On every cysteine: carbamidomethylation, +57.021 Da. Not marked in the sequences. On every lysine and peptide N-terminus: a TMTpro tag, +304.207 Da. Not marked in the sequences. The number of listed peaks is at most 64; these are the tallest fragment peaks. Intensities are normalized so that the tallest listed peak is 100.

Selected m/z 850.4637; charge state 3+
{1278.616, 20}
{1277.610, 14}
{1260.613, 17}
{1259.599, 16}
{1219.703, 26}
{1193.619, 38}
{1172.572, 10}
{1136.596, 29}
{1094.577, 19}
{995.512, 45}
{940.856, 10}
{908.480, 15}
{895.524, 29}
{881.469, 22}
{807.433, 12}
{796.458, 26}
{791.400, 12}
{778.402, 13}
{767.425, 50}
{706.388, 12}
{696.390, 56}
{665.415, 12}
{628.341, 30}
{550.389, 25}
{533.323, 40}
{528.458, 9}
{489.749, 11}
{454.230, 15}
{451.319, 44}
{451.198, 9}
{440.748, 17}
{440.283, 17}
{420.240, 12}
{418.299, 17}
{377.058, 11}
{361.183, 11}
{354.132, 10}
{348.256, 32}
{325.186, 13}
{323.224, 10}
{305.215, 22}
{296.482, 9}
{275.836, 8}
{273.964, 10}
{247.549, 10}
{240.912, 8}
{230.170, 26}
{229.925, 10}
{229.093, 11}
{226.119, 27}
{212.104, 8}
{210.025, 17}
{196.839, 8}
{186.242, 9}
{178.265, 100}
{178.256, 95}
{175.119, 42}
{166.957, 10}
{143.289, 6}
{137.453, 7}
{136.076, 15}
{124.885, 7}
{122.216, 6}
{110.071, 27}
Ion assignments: 451.319 is y1; 550.389 is y2; 665.415 is y3; 796.458 is y4; 895.524 is y5; 1219.703 is y8; 418.299 is b1; 706.388 is b3; 807.433 is b4; 908.480 is b5; 1136.596 is b7; 1193.619 is b8; 778.402 is b11++; 325.186 is int. PQV; 110.071 is imm H; 305.215 is whole tag
Assignment: LCQTTIDGHPQVVMDVK, 99%
Elemental formula: C98[13C]14H187N25[15N]4O33S2
Organism: Mus musculus
Order not fixed by the main ion series: C2-Q3, I6-D7, P10-Q11
Another precursor seems to contribute: DLYANNVLSGGTTM[Oxidation]YPGIADR [z=3] - 175.119 is y1; 361.183 is y3; 533.323 is b2; 628.341 is y6; 696.390 is b3; 767.425 is b4; 791.400 is y7; 881.469 is b5; 995.512 is b6; 1094.577 is b7

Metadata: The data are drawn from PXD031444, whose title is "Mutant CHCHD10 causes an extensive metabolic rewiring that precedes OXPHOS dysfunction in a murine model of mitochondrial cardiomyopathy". Sample source (organism): Mus musculus. Sample details: material: heart. Digestion was done with trypsin. Fragment spectra were generated by HCD and measured on Orbitrap Fusion Lumos.